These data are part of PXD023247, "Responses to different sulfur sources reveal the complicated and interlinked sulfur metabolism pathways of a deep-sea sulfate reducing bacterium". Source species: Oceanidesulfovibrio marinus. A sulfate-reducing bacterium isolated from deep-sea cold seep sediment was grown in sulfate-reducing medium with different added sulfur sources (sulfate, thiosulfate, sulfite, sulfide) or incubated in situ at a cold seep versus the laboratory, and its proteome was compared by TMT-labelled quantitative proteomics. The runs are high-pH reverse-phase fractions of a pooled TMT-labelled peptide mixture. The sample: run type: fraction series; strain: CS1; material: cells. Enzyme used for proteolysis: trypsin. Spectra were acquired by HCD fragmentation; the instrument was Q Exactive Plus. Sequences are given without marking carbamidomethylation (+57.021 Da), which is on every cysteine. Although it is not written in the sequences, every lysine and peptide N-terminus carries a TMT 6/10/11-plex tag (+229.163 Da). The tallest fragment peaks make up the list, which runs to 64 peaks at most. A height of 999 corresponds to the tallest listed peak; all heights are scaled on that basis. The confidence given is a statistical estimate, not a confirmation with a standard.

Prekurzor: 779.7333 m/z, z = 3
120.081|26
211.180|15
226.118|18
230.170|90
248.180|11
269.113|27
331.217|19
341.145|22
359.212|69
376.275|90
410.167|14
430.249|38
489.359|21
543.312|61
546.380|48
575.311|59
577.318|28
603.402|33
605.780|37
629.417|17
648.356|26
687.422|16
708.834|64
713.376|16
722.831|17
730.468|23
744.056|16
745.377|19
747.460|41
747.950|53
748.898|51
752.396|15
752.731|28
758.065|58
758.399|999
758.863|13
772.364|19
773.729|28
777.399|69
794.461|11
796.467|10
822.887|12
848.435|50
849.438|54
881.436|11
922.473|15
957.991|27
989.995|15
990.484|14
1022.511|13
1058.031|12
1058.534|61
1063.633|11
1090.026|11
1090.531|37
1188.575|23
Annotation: none
Top hit: not identified